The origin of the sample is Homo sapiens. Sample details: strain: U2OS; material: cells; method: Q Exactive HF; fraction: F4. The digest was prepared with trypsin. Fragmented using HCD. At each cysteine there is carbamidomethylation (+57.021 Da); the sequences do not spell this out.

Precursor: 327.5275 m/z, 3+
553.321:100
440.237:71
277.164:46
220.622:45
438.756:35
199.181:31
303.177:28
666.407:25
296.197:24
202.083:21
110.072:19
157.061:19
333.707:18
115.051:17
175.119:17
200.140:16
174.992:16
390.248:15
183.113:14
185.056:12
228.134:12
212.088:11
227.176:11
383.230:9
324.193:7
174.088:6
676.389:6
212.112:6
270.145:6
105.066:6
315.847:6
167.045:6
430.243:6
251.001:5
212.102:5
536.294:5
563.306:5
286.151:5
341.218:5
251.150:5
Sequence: SNLILHQR
How sure: 75%
Could also be: SNLIIHQR - 15%; SNLLLHQR - 5%
Explained peaks, assuming the first: 110.072 immonium H | 174.088 a2 | 175.119 y1 | 185.056 b2-NH3 | 199.181 int(LI-CO) | 200.140 int(NL-CO) | 202.083 b2 | 220.622 y3++ | 227.176 int(LI) | 228.134 int(NL) | 251.150 int(LH) | 277.164 y4++ | 286.151 y2-NH3 | 303.177 y2 | 333.707 y5++ | 341.218 int(NLI) | 390.248 y6++ | 438.756 y7-NH3++ | 440.237 y3 | 536.294 y4-NH3 | 553.321 y4 | 666.407 y5